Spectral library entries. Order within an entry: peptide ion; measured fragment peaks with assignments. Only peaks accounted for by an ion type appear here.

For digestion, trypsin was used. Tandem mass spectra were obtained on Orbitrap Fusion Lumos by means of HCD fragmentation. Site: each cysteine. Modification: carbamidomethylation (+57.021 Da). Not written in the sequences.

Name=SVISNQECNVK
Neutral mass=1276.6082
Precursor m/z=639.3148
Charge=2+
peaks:
129.103|9 [y_1-H2O]
130.085|1 [y_1-NH3]
147.112|7 [y_1]
159.113|44 [a_2]
173.128|3 [int IS-CO]
187.108|34 [b_2]
201.123|8 [int IS]
300.193|11 [b_3]
360.225|3 [y_3]
387.225|3 [b_4]
446.205|5 [y_7++]
481.208|2 [y_8-NH3++]
489.723|3 [y_8++]
520.258|11 [y_4]
537.750|5 [y_9-NH3++]
546.261|16 [y_9++]
631.284|3 [y_5-H2O]
649.300|18 [y_5]
760.333|6 [y_6-NH3]
777.359|13 [y_6]
874.371|3 [y_7-NH3]
891.401|27 [y_7]
960.426|4 [y_8-H2O]
961.411|7 [y_8-NH3]
978.433|100 [y_8]
1074.489|3 [y_9-NH3]
1091.517|48 [y_9]
END
Confidence in the match: 99%